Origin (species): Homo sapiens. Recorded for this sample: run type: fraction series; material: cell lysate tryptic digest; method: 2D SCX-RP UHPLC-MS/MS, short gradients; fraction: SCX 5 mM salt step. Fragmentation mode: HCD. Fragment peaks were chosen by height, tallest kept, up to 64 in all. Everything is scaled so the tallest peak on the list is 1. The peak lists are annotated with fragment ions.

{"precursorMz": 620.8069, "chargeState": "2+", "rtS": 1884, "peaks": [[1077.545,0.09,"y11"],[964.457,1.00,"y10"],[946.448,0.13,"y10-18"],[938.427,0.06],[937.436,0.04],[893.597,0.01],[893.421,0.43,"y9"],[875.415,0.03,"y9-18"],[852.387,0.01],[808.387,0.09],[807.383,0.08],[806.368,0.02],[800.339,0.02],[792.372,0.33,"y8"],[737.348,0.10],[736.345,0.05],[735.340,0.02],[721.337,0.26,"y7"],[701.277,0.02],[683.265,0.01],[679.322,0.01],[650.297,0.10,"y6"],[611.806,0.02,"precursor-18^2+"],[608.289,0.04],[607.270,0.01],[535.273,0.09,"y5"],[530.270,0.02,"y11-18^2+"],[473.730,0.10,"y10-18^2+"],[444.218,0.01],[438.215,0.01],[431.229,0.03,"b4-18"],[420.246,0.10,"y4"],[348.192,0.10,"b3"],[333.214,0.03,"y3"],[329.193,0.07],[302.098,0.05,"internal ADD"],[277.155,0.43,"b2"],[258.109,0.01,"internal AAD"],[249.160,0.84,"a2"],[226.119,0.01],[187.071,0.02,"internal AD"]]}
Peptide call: YLATAADDSSVK
Match confidence: confident, 99%
Modifications: none
Formula: C53H85N13O21
Error: +0.8 ppm
Intensity explained: 86%
Protein: Pre-mRNA-processing factor 19 (PRPF19, Q9UMS4)
Organism: Homo sapiens
Measured neutral mass: 1239.599 Da
Residues the ladder does not order: S10-K12